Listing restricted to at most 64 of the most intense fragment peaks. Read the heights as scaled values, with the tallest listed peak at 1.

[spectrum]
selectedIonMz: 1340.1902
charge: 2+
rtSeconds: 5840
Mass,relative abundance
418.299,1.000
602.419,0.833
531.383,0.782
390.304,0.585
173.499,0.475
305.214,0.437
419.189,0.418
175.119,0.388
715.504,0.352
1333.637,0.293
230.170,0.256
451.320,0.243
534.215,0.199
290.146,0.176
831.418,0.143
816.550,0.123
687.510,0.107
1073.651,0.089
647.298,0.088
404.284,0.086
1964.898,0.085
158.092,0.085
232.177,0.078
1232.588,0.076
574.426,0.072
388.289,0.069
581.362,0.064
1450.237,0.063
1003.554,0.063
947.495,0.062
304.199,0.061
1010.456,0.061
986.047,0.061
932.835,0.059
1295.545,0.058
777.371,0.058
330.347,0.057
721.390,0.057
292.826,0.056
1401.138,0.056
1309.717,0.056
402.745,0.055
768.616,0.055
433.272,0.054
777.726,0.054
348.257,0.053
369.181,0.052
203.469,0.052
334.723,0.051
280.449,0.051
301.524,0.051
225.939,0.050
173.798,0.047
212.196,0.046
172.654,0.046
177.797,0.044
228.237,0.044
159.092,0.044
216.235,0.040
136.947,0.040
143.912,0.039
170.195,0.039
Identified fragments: y1-NH3 at 158.092, Imm-W at 159.092, y1 at 175.119, y2 at 290.146, cleaved tag at 305.214, a1 at 390.304, b1 at 418.299, y3 at 419.189, b2 at 531.383, y4 at 534.215, a3 at 574.426, b3 at 602.419, y5 at 647.298, a4 at 687.510, b4 at 715.504, b5 at 816.550, y7 at 831.418, b7 at 1073.651, y10 at 1232.588, y11 at 1333.637, y17 at 1964.898
Putative peptide: (+304.21)-LLAITQEASDTSWQALIDEDR [99%]
Modified residues: a TMTpro tag on the N-terminus
Error: -2.4 ppm
Share of listed intensity explained: 68%
Backbone bonds with an ion: 14 of 20
Taxon: Rattus norvegicus
Order not shown by the fragments: Q6-E7, A8-D10, S12-Q14, A15-L16

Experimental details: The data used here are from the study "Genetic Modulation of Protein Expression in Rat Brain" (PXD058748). Taxon: Rattus norvegicus. Sample details: material: whole brain. The peptides come from proteins digested with trypsin. Note that the data were acquired on Orbitrap Fusion with HCD fragmentation.